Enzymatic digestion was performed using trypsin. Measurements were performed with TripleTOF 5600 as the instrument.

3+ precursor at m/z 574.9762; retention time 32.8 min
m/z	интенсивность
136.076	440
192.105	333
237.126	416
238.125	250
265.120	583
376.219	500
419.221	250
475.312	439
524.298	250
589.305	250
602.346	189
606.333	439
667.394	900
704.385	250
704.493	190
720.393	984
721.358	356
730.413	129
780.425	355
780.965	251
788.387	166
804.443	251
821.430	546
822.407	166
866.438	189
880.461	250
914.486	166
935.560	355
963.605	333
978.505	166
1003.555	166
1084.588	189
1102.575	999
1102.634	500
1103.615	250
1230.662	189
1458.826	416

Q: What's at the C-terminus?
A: Lysine (K).

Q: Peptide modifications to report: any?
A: No modification to report.

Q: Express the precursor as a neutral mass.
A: Applying (m/z − 1.00728) × 3 yields 1721.907 Da.

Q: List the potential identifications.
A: YTEVKPALTNMVSAAK [99%]

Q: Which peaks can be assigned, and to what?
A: 136.076 [immonium Y], 237.126 [a2], 265.120 [b2], 376.219 [y4], 589.305 [y6-NH3], 606.333 [y6], 720.393 [y7], 780.425 [y15^2], 821.430 [y8], 1003.555 [b9], 1084.588 [y11-H2O], 1102.575 [y11], 1230.662 [y12], 1458.826 [y14]

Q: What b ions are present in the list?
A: b2 and b9.

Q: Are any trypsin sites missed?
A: No site was missed.

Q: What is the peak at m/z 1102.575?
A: The ion at m/z 1102.575 is y11, corresponding to the last 11 residues (PALTNMVSAAK), charge 1+.